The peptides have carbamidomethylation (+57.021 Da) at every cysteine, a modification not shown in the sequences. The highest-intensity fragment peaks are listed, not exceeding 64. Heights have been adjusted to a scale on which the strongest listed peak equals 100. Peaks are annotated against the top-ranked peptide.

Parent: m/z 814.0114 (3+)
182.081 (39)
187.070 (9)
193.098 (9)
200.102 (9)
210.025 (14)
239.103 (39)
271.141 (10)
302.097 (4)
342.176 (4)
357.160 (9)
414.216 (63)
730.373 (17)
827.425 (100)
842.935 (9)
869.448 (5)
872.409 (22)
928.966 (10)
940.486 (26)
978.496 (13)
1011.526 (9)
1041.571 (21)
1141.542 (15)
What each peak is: y1 = 182.08, y2 = 239.10, b3 = 200.10, b4 = 271.14, b5 = 342.18, b11 = 869.45, b12 = 940.49, b13 = 1011.53, int. DAD = 302.10
Candidate: AGAAAEAGKAAAAEADADDMADADAGY - 90%
Modified residues: none; Molecular formula: C98H150N28O43S; Monoisotopic mass: 2439.0132 Da; Mass error: -0.4 ppm; Share of listed intensity explained: 32%; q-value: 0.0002; Protein's organism: Pseudomonas putida

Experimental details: The sample originates from Pseudomonas putida KT2440. Sample conditions: strain: PaW85 (KT2440 isogenic); material: whole cells; genotype: truA deletion; medium: M9 glucose + casamino acids; time: mid-log phase. The digesting enzyme was trypsin. The instrument was LTQ Orbitrap XL.